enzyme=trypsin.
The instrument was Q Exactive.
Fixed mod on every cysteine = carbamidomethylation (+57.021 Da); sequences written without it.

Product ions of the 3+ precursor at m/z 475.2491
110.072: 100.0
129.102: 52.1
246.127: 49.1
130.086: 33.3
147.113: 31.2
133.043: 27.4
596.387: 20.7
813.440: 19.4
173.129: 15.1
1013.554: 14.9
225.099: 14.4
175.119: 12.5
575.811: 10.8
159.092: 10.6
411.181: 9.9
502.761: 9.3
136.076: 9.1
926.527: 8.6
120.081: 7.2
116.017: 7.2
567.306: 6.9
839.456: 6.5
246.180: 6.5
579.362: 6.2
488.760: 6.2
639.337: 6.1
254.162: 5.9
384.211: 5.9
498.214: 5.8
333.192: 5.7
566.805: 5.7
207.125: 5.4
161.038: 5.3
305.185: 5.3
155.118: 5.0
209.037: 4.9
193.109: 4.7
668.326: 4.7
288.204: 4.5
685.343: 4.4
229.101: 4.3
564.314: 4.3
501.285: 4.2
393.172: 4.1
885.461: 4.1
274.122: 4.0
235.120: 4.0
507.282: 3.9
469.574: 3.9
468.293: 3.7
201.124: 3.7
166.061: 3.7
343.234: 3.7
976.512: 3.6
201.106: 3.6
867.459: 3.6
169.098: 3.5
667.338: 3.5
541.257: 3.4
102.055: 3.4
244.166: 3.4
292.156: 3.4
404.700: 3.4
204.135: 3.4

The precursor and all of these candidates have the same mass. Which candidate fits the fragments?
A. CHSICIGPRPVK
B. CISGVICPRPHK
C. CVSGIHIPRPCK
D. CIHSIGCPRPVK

Option D, CIHSIGCPRPVK.

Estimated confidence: secure, 99%
Peak assignments: 110.07 [imm(H)], 129.10 [y1-H2O], 246.13 [a2], 130.09 [y1-NH3], 147.11 [y1], 133.04 [a1], 596.39 [y5], 813.44 [y7], 173.13 [int(SI-CO)], 1013.55 [y9], 225.10 [int(HS)], 575.81 [y10^2+], 411.18 [b3], 926.53 [y8], 567.31 [y10-H2O^2+ isotope], 246.18 [y2], 579.36 [y5-NH3], 254.16 [int(PR)], 384.21 [y10^3+], 498.21 [b4], 566.81 [y10-H2O^2+], 393.17 [b3-H2O], 274.12 [b2], 507.28 [y9^2+], 469.57 [p-NH3^3+], 201.12 [int(SI)], 343.23 [y3], 541.26 [b9^2+]